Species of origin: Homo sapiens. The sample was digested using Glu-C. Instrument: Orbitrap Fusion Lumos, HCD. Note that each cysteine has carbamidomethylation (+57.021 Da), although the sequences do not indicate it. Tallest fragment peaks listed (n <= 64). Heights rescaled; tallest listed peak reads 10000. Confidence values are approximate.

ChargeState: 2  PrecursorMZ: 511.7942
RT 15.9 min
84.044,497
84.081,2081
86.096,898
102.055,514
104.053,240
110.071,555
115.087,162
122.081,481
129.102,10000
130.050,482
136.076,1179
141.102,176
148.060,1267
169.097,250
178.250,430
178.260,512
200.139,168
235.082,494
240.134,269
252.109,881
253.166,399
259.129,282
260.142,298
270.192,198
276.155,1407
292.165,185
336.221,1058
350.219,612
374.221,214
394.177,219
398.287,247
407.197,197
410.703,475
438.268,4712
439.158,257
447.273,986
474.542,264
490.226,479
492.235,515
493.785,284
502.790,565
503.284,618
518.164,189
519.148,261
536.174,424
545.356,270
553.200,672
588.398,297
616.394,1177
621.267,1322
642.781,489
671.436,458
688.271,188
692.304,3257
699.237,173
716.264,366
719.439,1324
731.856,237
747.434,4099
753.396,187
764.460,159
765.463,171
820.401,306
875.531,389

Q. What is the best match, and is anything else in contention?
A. IRKFAMKE
Confidence: confident

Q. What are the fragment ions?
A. [(148.060, "y(1)"), (276.155, "y(2)"), (407.197, "y(3)"), (753.396, "y(6)"), (270.192, "b(2)"), (398.287, "b(3)"), (545.356, "b(4)"), (616.394, "b(5)"), (747.434, "b(6)"), (374.221, "b(6)^2+"), (875.531, "b(7)"), (438.268, "b(7)^2+"), (130.050, "y(1)-18"), (259.129, "y(2)-17"), (253.166, "b(2)-17"), (588.398, "a(5)"), (719.439, "a(6)"), (502.790, "prec-18^2+"), (503.284, "prec-17^2+"), (84.044, "imm(E-18)"), (84.081, "imm(K-17)"), (86.096, "imm(L/I)"), (102.055, "imm(E)"), (104.053, "imm(M)")]